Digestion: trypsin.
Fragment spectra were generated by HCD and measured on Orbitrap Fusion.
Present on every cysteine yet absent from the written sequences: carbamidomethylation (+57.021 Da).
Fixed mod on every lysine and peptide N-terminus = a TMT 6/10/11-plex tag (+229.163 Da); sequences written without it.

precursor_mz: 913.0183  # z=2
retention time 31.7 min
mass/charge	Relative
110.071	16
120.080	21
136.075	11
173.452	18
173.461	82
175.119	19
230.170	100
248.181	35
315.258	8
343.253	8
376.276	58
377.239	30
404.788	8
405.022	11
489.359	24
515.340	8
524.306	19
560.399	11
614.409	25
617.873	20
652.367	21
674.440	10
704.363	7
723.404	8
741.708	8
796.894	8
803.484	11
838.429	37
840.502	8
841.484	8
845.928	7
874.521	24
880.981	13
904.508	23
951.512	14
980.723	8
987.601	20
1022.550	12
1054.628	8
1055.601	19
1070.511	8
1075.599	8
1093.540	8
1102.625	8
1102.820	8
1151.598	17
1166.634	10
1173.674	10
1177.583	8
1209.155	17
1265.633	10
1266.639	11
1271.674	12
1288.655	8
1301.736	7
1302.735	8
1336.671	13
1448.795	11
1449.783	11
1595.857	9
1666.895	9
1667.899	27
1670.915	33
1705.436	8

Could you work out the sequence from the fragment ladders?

Taking the precursor at m/z 913.0183 with its charge of 2+, we get a neutral mass of 1824.022 Da.

We read the y series from the C-terminus, starting from water plus a proton (19.018):
y1 376.276: +357.258 = K(+229.16)
y2 489.359: +113.083 = L/I
y3 560.399: +71.040 = A
y4 674.440: +114.041 = N
y5 803.484: +129.044 = E
y6 874.521: +71.037 = A
y7 987.601: +113.080 = L/I
y8 1102.625: +115.024 = D
y9 1173.674: +71.049 = A
y10 1301.736: +128.062 = Q
y11 1448.795: +147.059 = F
End of the y ladder to MH+: 376.23 = F with the terminal +229.16

b ions, from the N-terminus, starting at a proton (1.007):
b1 377.239: +376.232 = F with the terminal +229.16
b2 524.306: +147.067 = F
b3 652.367: +128.061 = Q
b4 723.404: +71.037 = A
b5 838.429: +115.025 = D
b6 951.512: +113.083 = L/I
b7 1022.550: +71.038 = A
b8 1151.598: +129.048 = E
b9 1265.633: +114.035 = N
b10 1336.671: +71.038 = A
How far from the last b ion to MH+ minus water? 470.35 = a gap that could be K(+229.16) + L/I

The spectrum matches FFQADIAENALK, whose calculated mass is 1824.019 Da. Caveat: nothing in these steps tells L from I.

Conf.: high, 99%
Fragment annotation:
* 120.080 = imm. F
* 230.170 = tag ion
* 376.276 = y1
* 377.239 = b1
* 489.359 = y2
* 524.306 = b2
* 560.399 = y3
* 652.367 = b3
* 674.440 = y4
* 723.404 = b4
* 803.484 = y5
* 838.429 = b5
* 874.521 = y6
* 904.508 = parent-NH3^2+
* 951.512 = b6
* 987.601 = y7
* 1022.550 = b7
* 1102.625 = y8
* 1151.598 = b8
* 1173.674 = y9
* 1265.633 = b9
* 1266.639 = b9 isotope
* 1301.736 = y10
* 1302.735 = y10 isotope
* 1336.671 = b10
* 1448.795 = y11